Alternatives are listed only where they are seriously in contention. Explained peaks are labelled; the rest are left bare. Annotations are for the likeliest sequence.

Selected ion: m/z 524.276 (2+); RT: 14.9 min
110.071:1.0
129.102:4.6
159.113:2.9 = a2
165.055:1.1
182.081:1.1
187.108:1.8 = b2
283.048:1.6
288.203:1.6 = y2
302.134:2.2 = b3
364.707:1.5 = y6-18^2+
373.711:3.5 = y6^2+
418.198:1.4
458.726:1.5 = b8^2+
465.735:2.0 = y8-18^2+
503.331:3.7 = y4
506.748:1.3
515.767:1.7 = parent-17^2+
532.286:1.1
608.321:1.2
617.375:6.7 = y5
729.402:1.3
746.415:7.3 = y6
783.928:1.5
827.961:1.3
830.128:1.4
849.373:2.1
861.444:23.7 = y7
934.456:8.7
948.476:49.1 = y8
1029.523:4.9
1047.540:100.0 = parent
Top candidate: VSDENSKRL (prob. 99%)
Modifications: none | Formula: C42H74N14O17 | Organism: Homo sapiens | Measured neutral mass: 1046.537 Da | Residues whose order the peaks leave open: S6-K7

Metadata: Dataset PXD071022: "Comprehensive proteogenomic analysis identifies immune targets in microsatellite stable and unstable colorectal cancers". Species of origin: Homo sapiens. Conditions of this sample: material: primary tumor tissue (colon); clinical group: colorectal adenocarcinoma; extract: HLA class I peptides (W6/32 immunoprecipitation). The peptides under study were measured in the absence of a protease digestion step. Analysis was carried out on Orbitrap Ascend.